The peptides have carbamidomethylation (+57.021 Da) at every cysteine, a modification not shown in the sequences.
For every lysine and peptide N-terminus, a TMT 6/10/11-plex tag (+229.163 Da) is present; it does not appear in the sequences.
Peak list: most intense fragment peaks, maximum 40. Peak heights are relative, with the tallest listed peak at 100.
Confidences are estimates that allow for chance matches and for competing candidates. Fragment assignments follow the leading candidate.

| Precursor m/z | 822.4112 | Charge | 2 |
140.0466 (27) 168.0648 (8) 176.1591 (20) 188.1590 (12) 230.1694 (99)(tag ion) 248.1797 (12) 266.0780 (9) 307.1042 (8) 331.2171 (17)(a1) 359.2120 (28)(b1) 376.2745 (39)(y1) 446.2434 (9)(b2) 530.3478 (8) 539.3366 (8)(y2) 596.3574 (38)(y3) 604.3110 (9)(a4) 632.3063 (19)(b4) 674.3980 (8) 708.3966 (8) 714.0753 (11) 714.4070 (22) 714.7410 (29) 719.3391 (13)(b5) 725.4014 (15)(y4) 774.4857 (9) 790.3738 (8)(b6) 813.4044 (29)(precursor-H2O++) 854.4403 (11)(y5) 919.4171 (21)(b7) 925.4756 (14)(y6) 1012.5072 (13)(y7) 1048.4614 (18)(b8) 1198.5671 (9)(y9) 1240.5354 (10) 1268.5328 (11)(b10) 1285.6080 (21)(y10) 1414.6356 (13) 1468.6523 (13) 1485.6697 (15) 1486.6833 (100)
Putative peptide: ESGESAEEGYK
Confidence in the match: 99%
Lower-ranked matches: n/a
Molecular formula: C64[13C]8H112N14[15N]2O27; Mass error: -0.8 ppm; Bonds covered: 9 of 10; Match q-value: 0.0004; Protein match: Uncharacterized protein (NEMVEDRAFT_v1g243102, A7S610); Taxon: Nematostella vectensis; Observed mass: 1642.808 Da; Stretches of unproven order: G3-E4

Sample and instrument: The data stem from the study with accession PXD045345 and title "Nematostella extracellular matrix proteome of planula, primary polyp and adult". The sample was obtained from Nematostella vectensis. The study defines the extracellular matrix proteome (matrisome) of the sea anemone Nematostella vectensis and how it changes across life stages. Decellularized mesoglea from planula larvae (3 dpf), primary polyps (10 dpf) and adults was analysed in biological triplicates by TMT9plex quantitative proteomics with high pH fractionation. Sample conditions: material: decellularized mesoglea (extracellular matrix). The digesting enzyme was trypsin. Instrument = Q Exactive.